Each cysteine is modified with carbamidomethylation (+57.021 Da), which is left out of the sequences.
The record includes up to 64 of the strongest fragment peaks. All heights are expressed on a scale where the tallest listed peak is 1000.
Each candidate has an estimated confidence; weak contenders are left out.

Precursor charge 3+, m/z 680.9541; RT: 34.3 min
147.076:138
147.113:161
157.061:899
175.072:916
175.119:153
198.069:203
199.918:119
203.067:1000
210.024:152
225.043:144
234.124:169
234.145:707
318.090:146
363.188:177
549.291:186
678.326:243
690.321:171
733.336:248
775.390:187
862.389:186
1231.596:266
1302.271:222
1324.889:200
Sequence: SDDGSNSEADEQKESVESK - 0.90
PTMs: none
Molecular formula: C78H125N23O41
Calculated monoisotopic mass: 2039.8403 Da
Share of listed intensity explained: 61%
Protein match: Protein starmaker (stm, A2VD23)
Location: 282-300
Explained peaks: 147.113 y1 | 175.072 a2 | 203.067 b2 | 234.145 y2 | 318.090 b3 | 363.188 y3 | 549.291 y5 | 678.326 y6 | 733.336 y13^2+ | 862.389 y16^2+ | 1231.596 y11-H2O

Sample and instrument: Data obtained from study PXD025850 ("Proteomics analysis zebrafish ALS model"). Organism of origin: Danio rerio. Experimental condition: material: whole larvae; time: 6 days post fertilization. Enzyme used for proteolysis: trypsin. Data acquired on Q Exactive.